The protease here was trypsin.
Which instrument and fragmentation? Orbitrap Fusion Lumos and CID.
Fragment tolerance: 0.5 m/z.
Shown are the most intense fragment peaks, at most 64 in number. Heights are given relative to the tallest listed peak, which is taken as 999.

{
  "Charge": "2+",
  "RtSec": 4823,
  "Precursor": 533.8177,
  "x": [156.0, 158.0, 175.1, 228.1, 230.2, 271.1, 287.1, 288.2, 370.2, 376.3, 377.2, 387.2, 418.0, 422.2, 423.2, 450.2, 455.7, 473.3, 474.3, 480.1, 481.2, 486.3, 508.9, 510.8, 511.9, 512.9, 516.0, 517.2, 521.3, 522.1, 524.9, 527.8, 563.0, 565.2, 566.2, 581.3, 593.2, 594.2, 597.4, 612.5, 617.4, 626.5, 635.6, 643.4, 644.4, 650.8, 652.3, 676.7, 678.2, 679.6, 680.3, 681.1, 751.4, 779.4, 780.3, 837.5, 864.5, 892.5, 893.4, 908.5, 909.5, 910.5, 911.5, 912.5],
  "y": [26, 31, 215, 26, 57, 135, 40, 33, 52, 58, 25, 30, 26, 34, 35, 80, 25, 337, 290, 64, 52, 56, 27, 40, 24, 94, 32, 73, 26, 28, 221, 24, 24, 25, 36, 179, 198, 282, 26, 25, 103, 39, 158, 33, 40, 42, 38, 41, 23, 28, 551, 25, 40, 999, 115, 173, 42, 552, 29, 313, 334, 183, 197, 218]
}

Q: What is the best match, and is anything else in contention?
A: (tmt)-GYMVVLR (confidence 99%)

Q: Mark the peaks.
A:
175.1  y1
288.2  y2
387.2  y3
486.3  y4
617.4  y5
287.1  b1
450.2  b2
581.3  b3
680.3  b4
779.4  b5
892.5  b6
271.1  y2-NH3
370.2  y3-NH3
422.2  a2
652.3  a4
751.4  a5
864.5  a6
524.9  p-H2O++
893.4  b6 isotope

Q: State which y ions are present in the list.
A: y1, y2, y3, y4 and y5.

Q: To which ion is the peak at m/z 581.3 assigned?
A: The ion b3 gives the peak at m/z 581.3; it corresponds to the first 3 residues (GYM), charge 1+.